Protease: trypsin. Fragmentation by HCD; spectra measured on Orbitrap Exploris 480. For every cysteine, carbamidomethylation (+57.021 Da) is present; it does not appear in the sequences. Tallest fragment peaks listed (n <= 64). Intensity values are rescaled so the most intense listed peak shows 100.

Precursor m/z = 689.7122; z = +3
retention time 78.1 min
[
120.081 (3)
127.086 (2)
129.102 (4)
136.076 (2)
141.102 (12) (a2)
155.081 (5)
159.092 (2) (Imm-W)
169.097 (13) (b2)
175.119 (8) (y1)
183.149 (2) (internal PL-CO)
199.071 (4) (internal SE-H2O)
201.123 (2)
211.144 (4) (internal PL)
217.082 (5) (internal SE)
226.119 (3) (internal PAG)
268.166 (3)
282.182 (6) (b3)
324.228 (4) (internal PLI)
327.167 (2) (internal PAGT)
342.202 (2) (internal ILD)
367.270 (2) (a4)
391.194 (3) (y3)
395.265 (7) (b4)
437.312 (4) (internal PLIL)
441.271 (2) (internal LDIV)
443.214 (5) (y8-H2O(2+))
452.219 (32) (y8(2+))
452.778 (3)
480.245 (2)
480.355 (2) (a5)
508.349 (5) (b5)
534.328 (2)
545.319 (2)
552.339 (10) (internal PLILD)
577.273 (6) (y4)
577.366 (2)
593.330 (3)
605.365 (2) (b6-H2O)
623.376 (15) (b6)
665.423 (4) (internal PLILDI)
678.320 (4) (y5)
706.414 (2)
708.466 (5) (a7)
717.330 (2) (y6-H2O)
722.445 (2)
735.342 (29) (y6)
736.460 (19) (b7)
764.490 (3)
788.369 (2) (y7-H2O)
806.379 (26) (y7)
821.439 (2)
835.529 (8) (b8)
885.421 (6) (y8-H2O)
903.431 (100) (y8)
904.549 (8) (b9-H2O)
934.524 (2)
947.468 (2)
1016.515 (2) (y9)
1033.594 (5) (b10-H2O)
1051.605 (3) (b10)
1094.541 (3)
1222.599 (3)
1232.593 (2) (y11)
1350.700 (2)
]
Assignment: APLILDIVSEIPAGTWSER (prob. 99%)
Modifications: none | Precursor error: +4.8 ppm | Matched intensity: 88% | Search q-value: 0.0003 | Stretches of unproven order: A1-P2, S9-E10, S17-E18